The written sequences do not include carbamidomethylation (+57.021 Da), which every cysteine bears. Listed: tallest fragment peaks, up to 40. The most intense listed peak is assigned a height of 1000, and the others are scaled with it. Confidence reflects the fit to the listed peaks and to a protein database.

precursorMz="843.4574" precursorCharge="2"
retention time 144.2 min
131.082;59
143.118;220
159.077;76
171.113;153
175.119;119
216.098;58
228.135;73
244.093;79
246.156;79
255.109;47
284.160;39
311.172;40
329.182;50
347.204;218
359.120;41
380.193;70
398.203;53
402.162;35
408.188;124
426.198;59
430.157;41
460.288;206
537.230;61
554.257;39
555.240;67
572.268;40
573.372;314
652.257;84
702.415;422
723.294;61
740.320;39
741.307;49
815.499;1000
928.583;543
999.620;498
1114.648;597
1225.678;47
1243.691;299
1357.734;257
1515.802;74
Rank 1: GLGTNEDAILELLTAR
Estimated probability: 0.99
Competing matches: -
Chemical formula: C72H124N20O26; Calculated monoisotopic mass: 1684.8996 Da; Mass error: +0.4 ppm; Matched intensity: 92%; Bond coverage: 14 of 15; Organism: Dicentrarchus labrax; Measured neutral mass: 1684.900 Da; Order not shown by the fragments: G1-L2
Annotation: int GT-CO = 131.082, a2 = 143.118, int GT = 159.077, b2 = 171.113, y1 = 175.119, int TN = 216.098, b3 = 228.135, int NE = 244.093, y2 = 246.156, b4-H2O = 311.172, b4 = 329.182, y3 = 347.204, int NED = 359.120, int GTNE = 402.162, b5-NH3 = 426.198, int NEDA = 430.157, y4 = 460.288, b6-H2O = 554.257, b6-NH3 = 555.240, b6 = 572.268, y5 = 573.372, y6 = 702.415, b8-H2O = 740.320, b8-NH3 = 741.307, y7 = 815.499, y8 = 928.583, y9 = 999.620, y10 = 1114.648, y11-H2O = 1225.678, y11 = 1243.691, y12 = 1357.734, y14 = 1515.802

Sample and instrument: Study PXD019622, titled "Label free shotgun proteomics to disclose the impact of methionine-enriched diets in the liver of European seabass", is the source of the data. The sample analysed here came from Dicentrarchus labrax. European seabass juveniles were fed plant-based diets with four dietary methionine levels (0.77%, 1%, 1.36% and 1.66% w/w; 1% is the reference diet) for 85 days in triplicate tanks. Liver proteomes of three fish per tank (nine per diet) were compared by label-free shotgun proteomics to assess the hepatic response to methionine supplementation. Conditions of this sample: material: liver; time: 85 days of feeding. Cleavage enzyme: trypsin. Analysis was carried out on Q Exactive.